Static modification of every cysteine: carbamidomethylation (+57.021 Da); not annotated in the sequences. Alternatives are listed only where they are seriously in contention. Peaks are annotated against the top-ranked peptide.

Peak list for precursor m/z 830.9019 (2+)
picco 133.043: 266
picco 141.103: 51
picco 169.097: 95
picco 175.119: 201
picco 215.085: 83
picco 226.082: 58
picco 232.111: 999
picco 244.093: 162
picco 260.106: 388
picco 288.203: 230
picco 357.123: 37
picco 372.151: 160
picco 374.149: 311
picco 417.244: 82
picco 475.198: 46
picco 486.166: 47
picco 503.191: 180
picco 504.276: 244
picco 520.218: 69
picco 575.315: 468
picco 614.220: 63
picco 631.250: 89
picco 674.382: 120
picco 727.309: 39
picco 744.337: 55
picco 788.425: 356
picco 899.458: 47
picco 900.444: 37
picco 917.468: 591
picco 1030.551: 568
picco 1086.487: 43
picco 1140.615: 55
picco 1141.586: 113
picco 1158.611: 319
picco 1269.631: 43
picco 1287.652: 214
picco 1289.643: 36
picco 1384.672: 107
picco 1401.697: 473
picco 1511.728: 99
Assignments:
a2	232.111
y8	917.468
y9	1030.551
y12	1401.697
y5	575.315
b2	260.106
y7	788.425
y10	1158.611
b3	374.149
a1	133.043
y4	504.276
y2	288.203
y11	1287.652
y1	175.119
b4	503.191
internal NE	244.093
internal NEQ	372.151
y6	674.382
y10-NH3	1141.586
y12-NH3	1384.672
b5	631.250
y3	417.244
b5-NH3	614.220
internal NE-H2O	226.082
b6	744.337
b4-NH3	486.166
y8-H2O	899.458
a4	475.198
b9	1086.487
y11-H2O	1269.631
b6-NH3	727.309
b3-NH3	357.123
y8-NH3	900.444
Suggested sequence: CVNEQLENVASEIR [0.99]
Mods: only the fixed ones
Molecular formula: C67H113N21O26S
Matched intensity: 94%
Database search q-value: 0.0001

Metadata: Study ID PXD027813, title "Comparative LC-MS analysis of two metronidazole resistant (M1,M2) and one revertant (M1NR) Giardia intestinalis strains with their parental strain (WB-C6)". The sample derives from Giardia lamblia ATCC 50803. Experimental condition: material: trophozoite cells; medium: TYI-S-33; strain: WB-C6; genotype: parental, metronidazole sensitive. Protein cleavage by trypsin. Data were collected with HCD fragmentation on Q Exactive Plus.